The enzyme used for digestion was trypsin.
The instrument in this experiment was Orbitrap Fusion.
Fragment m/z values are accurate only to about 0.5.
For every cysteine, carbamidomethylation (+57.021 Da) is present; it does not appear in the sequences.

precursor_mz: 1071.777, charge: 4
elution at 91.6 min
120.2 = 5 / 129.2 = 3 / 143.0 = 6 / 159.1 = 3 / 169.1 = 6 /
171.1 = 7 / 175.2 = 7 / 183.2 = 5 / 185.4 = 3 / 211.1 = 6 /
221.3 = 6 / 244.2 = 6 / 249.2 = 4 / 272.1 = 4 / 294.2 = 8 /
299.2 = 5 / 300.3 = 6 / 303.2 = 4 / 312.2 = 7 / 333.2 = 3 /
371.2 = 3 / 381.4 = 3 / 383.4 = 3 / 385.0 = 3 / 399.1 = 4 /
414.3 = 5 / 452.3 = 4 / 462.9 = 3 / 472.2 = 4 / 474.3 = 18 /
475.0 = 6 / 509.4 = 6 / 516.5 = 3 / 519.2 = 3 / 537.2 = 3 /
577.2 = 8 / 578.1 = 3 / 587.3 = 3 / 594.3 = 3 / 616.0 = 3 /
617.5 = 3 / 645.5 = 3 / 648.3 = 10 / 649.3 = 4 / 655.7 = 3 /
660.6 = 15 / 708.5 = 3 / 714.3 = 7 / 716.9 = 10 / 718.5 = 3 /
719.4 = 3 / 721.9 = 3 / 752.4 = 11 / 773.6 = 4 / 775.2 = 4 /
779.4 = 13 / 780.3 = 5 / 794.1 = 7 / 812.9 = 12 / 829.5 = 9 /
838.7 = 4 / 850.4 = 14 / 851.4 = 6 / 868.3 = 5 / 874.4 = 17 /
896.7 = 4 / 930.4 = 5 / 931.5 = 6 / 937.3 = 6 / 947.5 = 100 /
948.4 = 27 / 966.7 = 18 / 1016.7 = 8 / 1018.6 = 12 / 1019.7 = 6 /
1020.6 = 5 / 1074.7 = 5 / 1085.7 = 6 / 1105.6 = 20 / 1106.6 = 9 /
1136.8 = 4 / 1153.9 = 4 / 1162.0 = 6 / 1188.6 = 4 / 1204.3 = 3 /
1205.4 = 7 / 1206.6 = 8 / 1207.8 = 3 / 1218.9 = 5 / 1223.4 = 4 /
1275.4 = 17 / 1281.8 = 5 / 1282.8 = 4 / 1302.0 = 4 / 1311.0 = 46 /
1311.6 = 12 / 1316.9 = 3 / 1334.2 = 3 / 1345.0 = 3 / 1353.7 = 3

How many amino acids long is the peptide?
40 residues long.

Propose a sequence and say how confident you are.
AVQDYHPAHWNLATAADLGHPGLIAPLTFTSAPAMACNQR
Probability: 99%
Competing matches: none

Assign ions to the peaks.
120.2 -> imm F, 159.1 -> imm W, 171.1 -> b2, 175.2 -> y1, 299.2 -> b3, 303.2 -> y2, 414.3 -> b4, 474.3 -> y8 2+, 577.2 -> y4, 578.1 -> y4 13C, 648.3 -> y5, 649.3 -> y5 13C, 660.6 -> b11 2+, 714.3 -> b6, 716.9 -> b12 2+, 752.4 -> b13 2+, 779.4 -> y6, 780.3 -> y6 13C, 812.9 -> b23 3+, 829.5 -> b15-H2O 2+, 850.4 -> y7, 851.4 -> y7 13C, 930.4 -> y8-NH3, 947.5 -> y8, 948.4 -> y8 13C, 1016.7 -> b19 2+, 1018.6 -> y9, 1019.7 -> y9 13C, 1105.6 -> y10, 1106.6 -> y10 13C, 1206.6 -> y11, 1207.8 -> y11 13C, 1275.4 -> b24 2+, 1311.0 -> b25 2+, 1353.7 -> y12

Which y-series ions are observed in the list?
y1, y2, y4, y5, y6, y7, y8, y9, y10, y11 and y12.